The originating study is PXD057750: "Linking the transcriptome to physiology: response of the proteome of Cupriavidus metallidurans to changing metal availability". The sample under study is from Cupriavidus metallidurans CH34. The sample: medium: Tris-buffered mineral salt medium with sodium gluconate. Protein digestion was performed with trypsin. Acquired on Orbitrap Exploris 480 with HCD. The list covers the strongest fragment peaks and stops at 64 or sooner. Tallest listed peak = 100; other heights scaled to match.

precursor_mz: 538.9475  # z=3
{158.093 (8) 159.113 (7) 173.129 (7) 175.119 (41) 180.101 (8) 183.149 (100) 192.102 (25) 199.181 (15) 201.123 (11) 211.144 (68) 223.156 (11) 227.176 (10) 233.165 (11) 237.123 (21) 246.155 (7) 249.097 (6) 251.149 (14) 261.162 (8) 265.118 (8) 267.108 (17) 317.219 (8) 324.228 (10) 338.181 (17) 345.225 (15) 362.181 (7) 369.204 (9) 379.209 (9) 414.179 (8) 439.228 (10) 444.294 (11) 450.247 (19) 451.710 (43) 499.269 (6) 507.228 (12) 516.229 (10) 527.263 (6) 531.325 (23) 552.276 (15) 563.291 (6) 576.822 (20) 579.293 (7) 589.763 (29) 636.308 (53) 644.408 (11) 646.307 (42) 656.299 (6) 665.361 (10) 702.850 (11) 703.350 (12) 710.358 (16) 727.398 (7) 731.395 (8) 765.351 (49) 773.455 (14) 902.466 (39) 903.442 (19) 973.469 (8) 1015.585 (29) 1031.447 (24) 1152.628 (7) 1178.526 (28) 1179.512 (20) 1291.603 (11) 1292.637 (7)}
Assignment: IPIIFEHEGEAGFR - 0.99
Elemental formula: C75H111N19O21 | Calculated monoisotopic mass: 1613.8202 Da | Mass error: +0.3 ppm | Intensity explained: 59% | Cleavages seen: 11 of 13 | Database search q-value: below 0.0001 | Source protein: Shikimate kinase (aroK, Q1LI87) | Order taken from the database: I1-P2, G12-F13
Fragment assignments: y_1 175.119; y_3 379.209; y_4 450.247; y_5 579.293; y_6 636.308; y_7 765.351; y_8²⁺ 451.710; y_9 1031.447; y_9²⁺ 516.229; y_10 1178.526; y_10²⁺ 589.763; y_11 1291.603; y_11²⁺ 646.307; y_12²⁺ 702.850; b_2 211.144; b_3 324.228; y_1-NH3 158.093; y_3-NH3 362.181; y_9-H2O²⁺ 507.228; a_2 183.149; int. II-CO 199.181; int. II 227.176; int. IF-CO 233.165; int. EH-H2O 249.097; int. IF 261.162; int. EH 267.108; int. FEH 414.179; int. IFEH 527.263; y_12²⁺+i 703.350
Further peaks fit a co-eluting peptide: YTSIHIEELSVVAR (3+, m/z 539.63): y_2 246.155; b_2 265.118; y_3 345.225; y_4 444.294; y_5 531.325; y_6 644.408; y_7 773.455; b_8 973.469; y_9 1015.585